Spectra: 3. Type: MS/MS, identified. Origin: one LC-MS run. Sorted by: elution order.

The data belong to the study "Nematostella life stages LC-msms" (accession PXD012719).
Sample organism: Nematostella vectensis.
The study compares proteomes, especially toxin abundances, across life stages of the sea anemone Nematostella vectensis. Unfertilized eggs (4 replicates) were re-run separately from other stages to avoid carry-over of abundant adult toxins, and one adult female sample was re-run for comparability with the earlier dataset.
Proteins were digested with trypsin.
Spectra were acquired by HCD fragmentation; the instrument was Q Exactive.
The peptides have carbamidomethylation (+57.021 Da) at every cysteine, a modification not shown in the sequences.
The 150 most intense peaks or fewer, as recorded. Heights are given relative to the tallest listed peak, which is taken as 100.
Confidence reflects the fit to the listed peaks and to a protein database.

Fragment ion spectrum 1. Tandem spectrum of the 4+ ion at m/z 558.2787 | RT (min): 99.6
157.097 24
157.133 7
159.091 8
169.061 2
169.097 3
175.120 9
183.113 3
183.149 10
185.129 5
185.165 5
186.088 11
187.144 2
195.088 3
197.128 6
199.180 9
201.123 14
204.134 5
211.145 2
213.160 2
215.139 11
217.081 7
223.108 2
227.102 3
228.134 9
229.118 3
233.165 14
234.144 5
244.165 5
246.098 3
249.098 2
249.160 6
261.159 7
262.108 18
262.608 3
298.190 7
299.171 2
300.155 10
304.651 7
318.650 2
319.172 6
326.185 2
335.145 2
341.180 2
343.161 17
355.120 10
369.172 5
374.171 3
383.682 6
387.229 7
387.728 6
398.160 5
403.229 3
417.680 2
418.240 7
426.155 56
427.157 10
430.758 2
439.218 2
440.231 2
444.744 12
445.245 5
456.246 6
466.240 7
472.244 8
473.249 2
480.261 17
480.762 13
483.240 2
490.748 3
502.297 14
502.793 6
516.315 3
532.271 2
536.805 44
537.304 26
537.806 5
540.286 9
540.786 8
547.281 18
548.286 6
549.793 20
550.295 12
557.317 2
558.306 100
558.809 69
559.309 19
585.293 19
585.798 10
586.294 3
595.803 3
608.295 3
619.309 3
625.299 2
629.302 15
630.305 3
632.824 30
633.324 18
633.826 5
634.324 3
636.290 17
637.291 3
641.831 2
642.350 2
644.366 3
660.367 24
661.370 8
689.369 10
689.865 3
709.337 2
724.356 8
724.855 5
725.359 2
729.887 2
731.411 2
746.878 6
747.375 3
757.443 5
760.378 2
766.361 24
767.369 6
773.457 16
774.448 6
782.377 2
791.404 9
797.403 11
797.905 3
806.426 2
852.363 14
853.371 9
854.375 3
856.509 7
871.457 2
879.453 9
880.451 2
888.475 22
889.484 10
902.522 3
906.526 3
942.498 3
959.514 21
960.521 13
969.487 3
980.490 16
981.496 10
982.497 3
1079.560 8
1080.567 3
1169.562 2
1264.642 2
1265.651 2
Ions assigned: y1 175.120 | y3 319.172 | y4 466.240 | y5 629.302 | y6 766.361 | y6^2 383.682 | y7 879.453 | y7^2 440.231 | y8 980.490 | y8^2 490.748 | y9 1079.560 | y9^2 540.286 | y11 1264.642 | y11^2 632.824 | y12^2 689.369 | y13^2 746.878 | y14^2 797.403 | b2 195.088 | b3 355.120 | b4 426.155 | b5^2 262.108 | b6 636.290 | b6^2 318.650 | b7^2 369.172 | b8 852.363 | b12^2 625.299 | y10-NH3^2 595.803 | b8-H2O^2 417.680 | a4 398.160 | a6 608.295 | int IGQ 299.171 | b5^2 13C 262.608 | b4 13C 427.157 | y9^2 13C 540.786 | y5 13C 630.305 | y11^2 13C 633.324 | y11^2 13C2 633.826 | y11^2 13C3 634.324 | b6 13C 637.291 | y12^2 13C 689.865 | y13^2 13C 747.375 | y6 13C 767.369 | y14^2 13C 797.905 | b8 13C 853.371 | b8 13C2 854.375 | y7 13C 880.451 | y8 13C 981.496 | y8 13C2 982.497 | y9 13C 1080.567 | y11 13C 1265.651
Best hit: HGCAPITDIGQVTLHYFGSR isolated at M+1
Probability correct: 99%
Theoretical neutral mass: 2228.0797 Da
Share of listed intensity explained: 31%
Backbone bonds with an ion: 16 of 19
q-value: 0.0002
From protein: Glutathione transferase (NEMVEDRAFT_v1g198281, A7RK47)

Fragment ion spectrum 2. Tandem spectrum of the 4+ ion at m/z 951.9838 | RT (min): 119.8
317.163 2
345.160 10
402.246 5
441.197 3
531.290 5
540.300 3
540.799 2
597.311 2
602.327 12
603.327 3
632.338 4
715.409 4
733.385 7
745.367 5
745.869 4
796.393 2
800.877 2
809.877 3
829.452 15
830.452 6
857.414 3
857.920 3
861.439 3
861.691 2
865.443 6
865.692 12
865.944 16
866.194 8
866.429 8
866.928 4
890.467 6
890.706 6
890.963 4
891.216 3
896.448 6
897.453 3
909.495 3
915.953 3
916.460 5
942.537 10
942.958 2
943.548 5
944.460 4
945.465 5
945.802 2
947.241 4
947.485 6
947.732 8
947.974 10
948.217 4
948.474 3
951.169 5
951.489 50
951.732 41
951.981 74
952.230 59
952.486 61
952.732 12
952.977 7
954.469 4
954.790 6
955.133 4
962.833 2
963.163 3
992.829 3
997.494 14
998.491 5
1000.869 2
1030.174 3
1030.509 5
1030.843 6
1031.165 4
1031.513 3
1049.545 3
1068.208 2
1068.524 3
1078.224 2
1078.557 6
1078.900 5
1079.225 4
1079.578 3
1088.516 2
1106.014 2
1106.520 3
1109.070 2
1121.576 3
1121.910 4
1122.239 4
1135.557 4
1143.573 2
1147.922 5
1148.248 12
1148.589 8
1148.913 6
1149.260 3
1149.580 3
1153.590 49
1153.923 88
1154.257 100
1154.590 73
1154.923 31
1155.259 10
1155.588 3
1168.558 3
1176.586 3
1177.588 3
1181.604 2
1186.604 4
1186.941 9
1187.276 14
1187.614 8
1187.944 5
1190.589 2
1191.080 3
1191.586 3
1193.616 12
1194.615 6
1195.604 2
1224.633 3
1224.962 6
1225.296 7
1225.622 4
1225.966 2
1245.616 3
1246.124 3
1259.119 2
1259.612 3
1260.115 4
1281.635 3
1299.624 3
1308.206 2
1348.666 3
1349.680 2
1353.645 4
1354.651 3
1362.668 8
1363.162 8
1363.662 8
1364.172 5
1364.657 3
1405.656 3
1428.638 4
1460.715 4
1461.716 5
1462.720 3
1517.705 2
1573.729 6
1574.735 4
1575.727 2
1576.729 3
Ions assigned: y4 402.246 | y5 531.290 | y6 602.327 | y7 715.409 | y8 829.452 | y9 942.537 | y10 1079.578 | y10^2 540.300 | y28^3 1078.224 | y30^3 1153.590 | y30^4 865.443 | y32^3 1224.633 | b3 345.160 | b23^2 1362.668 | b24^3 954.469 | b26^3 1030.174 | b31^3 1186.604 | b9-H2O 997.494 | b23-H2O^2 1353.645 | a3 317.163 | p-NH3^4 947.241 | p^4 951.489 | y10^2 13C 540.799 | y6 13C 603.327 | y8 13C 830.452 | y30^4 13C 865.692 | y30^4 13C2 865.944 | y30^4 13C3 866.194 | y9 13C 943.548 | p-NH3^4 13C 947.485 | p-NH3^4 13C2 947.732 | p^4 13C 951.732 | p^4 13C2 951.981 | p^4 13C3 952.230 | b9-H2O 13C 998.491 | b26^3 13C 1030.509 | b26^3 13C2 1030.843 | y28^3 13C 1078.557 | y28^3 13C2 1078.900 | y28^3 13C3 1079.225 | y30^3 13C 1153.923 | y30^3 13C2 1154.257 | y30^3 13C3 1154.590 | b31^3 13C 1186.941 | b31^3 13C2 1187.276 | b31^3 13C3 1187.614 | y32^3 13C 1224.962 | y32^3 13C2 1225.296 | y32^3 13C3 1225.622 | b23^2 13C 1363.162 | b23^2 13C2 1363.662 | b23^2 13C3 1364.172
Best hit: MNVPESFLPRNMNANLRMQFLGYHLNIAEVGAR isolated at M+2
Probability correct: 85%
Theoretical neutral mass: 3801.9018 Da
Share of listed intensity explained: 64%
Backbone bonds with an ion: 11 of 32
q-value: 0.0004
From protein: Vitellogenin (NEMVEDRAFT_v1g205229, A7S177)

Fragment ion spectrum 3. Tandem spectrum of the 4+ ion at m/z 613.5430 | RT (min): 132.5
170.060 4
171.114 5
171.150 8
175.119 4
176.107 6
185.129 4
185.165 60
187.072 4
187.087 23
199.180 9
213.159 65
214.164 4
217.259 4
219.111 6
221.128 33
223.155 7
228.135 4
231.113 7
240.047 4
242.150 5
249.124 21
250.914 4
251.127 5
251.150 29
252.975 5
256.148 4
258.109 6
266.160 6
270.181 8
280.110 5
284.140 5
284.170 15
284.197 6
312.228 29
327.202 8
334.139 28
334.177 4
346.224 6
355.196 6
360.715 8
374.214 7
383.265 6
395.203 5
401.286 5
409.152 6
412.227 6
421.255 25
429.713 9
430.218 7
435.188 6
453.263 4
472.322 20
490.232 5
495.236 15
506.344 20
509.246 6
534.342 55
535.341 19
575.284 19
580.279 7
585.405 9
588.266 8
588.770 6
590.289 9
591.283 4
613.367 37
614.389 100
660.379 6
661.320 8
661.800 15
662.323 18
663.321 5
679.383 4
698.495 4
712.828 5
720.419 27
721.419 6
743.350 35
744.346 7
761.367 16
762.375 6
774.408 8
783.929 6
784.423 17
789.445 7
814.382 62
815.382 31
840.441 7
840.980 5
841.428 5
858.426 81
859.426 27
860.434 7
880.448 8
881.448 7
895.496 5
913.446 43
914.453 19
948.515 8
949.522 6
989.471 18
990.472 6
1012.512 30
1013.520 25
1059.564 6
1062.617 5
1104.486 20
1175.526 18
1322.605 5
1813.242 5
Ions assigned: y2 284.170 | y3 412.227 | y4 575.284 | y5 761.367 | y6 858.426 | y6^2 429.713 | y7 989.471 | y7^2 495.236 | y8 1104.486 | y9 1175.526 | y9^2 588.266 | y10 1322.605 | y10^2 661.800 | b2 251.150 | b4 421.255 | b5 534.342 | b6 720.419 | b6^2 360.715 | b7 880.448 | y2-H2O 266.160 | y3-NH3 395.203 | b3-H2O 346.224 | a2 223.155 | a5 506.344 | int LLG 284.197 | int FAD 334.139 | int CFT 409.152 | int TFAD 435.188 | y6^2 13C 430.218 | b5 13C 535.341 | y9^2 13C 588.770 | b6 13C 721.419 | y5 13C 762.375 | y6 13C 859.426 | y6 13C2 860.434 | b7 13C 881.448 | y7 13C 990.472
Best hit: HLLGLWCFTFADMPWYQHK isolated at M+1
Probability correct: 99%
Theoretical neutral mass: 2449.1500 Da
Share of listed intensity explained: 37%
Backbone bonds with an ion: 14 of 18
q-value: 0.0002
From protein: Regulator of microtubule dynamics protein 1 (NEMVEDRAFT_v1g129440, A7SS47)